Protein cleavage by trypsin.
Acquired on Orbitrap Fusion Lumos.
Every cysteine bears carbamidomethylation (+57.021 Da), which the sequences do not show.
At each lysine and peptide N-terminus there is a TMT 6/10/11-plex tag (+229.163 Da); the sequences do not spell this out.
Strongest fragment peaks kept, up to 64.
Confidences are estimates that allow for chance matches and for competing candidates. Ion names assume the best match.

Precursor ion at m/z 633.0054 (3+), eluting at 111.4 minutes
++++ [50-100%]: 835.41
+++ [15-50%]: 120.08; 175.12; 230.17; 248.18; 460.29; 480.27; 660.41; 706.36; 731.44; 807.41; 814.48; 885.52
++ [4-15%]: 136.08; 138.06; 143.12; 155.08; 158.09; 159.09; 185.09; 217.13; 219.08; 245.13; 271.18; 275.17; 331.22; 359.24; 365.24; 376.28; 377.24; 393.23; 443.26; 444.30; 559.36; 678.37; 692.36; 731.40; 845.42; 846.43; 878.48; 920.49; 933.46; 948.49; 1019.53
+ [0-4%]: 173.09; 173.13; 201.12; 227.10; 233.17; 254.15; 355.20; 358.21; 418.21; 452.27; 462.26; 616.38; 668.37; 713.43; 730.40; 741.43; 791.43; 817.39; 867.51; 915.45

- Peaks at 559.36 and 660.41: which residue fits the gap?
  Peak-to-peak difference 101.05; matches threonine (T), residue mass 101.05.

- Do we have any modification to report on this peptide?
  Yes, the peptide carries oxidation on M8.

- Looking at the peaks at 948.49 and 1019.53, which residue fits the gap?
  It works out to 71.04, which fits alanine (A) (residue mass 71.04).

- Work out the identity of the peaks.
  y1+ (175.12); y3+ (359.24); y4+ (460.29); y5+ (559.36); y6+ (660.41); y7+ (731.44); y8+ (878.48); b1+ (393.23); b2+ (480.27); b4+ (706.36); b5+ (835.41); b6+ (948.49); b7+ (1019.53); y1-NH3+ (158.09); y2-NH3+ (271.18); y4-NH3+ (443.26); y7-H2O+ (713.43); y8-CH4SO+ (814.48); y9-CH4SO+ (885.52); b2-H2O+ (462.26); b5-H2O+ (817.39); a1+ (365.24); a2+ (452.27); a4+ (678.37); a5+ (807.41); a6+ (920.49); AT-H2O internal (155.08); AT internal (173.09); TV-CO internal (173.13); SP internal (185.09); TV internal (201.12); AM(+15.99) internal (219.08); PE internal (227.10); Y immonium (136.08); tag ion (230.17)

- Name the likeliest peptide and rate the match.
  YSPEEIAM(+15.99)ATVTALR
Estimated probability: 99%

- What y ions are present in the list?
  y1, y3, y4, y5, y6, y7 and y8.